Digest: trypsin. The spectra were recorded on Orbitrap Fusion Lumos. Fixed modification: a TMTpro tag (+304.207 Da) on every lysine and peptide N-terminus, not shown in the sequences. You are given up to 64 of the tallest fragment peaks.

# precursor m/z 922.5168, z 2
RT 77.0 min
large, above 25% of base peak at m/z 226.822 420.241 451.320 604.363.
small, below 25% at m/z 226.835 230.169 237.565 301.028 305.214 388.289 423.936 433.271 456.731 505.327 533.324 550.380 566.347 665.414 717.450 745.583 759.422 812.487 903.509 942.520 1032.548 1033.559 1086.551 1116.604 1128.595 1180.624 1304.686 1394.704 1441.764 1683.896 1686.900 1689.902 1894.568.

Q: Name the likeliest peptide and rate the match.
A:
1) DIALGEEFVN[Deamidated]K - almost certain

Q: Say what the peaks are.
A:
mz,ion
451.320,y1
420.241,b1
604.363,b3
717.450,b4
533.324,b2
566.347,y2
1033.559,b7 iso1
305.214,tag ion
812.487,y4
665.414,y3
1032.548,b7
903.509,b6
505.327,a2

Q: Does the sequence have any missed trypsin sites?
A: It has none.

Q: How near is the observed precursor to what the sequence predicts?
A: By calculation the m/z is 922.5185, which means an error of -1.8 ppm.

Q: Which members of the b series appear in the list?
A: b1, b2, b3, b4, b6 and b7.